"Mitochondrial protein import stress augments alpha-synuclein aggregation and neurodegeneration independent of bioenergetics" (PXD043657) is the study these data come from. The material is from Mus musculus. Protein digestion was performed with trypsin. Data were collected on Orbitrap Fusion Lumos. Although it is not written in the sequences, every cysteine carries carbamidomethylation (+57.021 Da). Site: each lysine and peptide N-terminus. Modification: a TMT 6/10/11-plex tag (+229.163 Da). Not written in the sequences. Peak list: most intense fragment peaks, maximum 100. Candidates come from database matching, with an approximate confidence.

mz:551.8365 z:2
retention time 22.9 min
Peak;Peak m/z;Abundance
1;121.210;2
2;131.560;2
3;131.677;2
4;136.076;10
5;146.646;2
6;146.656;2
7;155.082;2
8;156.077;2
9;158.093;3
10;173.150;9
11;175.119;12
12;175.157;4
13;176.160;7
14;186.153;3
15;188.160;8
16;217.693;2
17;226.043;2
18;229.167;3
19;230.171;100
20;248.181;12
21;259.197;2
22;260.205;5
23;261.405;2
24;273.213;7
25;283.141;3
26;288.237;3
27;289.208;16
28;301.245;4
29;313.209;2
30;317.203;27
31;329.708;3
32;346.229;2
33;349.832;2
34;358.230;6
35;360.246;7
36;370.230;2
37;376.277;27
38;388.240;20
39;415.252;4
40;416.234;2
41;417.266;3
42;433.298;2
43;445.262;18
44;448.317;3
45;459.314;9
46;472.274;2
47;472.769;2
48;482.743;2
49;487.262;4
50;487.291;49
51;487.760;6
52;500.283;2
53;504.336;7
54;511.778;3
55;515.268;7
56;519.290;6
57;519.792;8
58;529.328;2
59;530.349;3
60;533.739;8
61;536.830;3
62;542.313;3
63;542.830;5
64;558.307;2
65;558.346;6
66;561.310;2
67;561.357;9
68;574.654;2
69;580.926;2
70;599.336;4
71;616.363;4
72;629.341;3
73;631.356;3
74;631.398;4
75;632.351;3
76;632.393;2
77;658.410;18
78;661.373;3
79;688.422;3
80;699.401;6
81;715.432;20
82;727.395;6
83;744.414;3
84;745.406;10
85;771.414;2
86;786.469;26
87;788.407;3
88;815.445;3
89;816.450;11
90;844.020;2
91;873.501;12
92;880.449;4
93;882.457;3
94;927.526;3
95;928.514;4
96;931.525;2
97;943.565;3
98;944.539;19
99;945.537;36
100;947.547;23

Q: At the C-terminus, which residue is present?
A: That is lysine (K).

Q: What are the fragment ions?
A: y1 +K (376.277), y2 +Q (504.336), y3 +G (561.357), y4 +P (658.410), y4 2+ (329.708), y5 +G (715.432), y6 +A (786.469), b1 +S (317.203), b2 +A (388.240), b3 +G (445.262), b4 +P (542.313), b5 +G (599.336), b6 +Q (727.395), b2-H2O (370.230), a1 (289.208), a2 (360.246), a3 (417.266), a6 (699.401), prec-H2O 2+ (542.830), PGQ internal (283.141), intact tag (230.171)

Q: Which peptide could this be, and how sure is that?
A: SAGPGQK
How sure: 99%

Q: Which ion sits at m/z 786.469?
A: mz=786.469; ion=y6; description=the last 6 residues (AGPGQK), charge 1+